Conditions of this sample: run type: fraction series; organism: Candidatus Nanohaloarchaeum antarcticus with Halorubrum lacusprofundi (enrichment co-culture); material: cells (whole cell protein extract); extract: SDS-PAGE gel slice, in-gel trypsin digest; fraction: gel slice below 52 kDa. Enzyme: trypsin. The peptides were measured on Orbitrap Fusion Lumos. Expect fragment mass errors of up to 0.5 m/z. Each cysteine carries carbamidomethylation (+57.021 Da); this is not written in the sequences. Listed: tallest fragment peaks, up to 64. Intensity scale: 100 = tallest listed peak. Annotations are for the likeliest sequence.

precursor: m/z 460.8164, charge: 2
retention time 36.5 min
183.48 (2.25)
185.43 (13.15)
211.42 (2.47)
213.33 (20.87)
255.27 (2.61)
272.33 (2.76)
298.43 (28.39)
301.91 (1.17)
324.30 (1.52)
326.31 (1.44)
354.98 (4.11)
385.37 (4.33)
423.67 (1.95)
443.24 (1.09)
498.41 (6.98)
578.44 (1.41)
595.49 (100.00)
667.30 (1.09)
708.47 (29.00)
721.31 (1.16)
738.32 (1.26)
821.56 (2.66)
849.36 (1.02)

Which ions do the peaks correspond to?
y2 +PR 272.33, y3 +I 385.37, y4 +L 498.41, y5 +P 595.49, y6 +I 708.47, y6++ 354.98, y7 +I 821.56, b2 +VI 213.33, y2-NH3 255.27, a2 185.43, a3 or y5++ 298.43

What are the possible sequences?
VIIPLIPR (0.99)

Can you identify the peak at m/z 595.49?
The ion observed at m/z 595.49 is y5. It represents the last 5 residues (PLIPR), charge 1+.

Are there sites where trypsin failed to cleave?
Zero missed sites.

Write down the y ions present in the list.
y2, y3, y4, y5, y6 and y7.

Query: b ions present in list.
b2.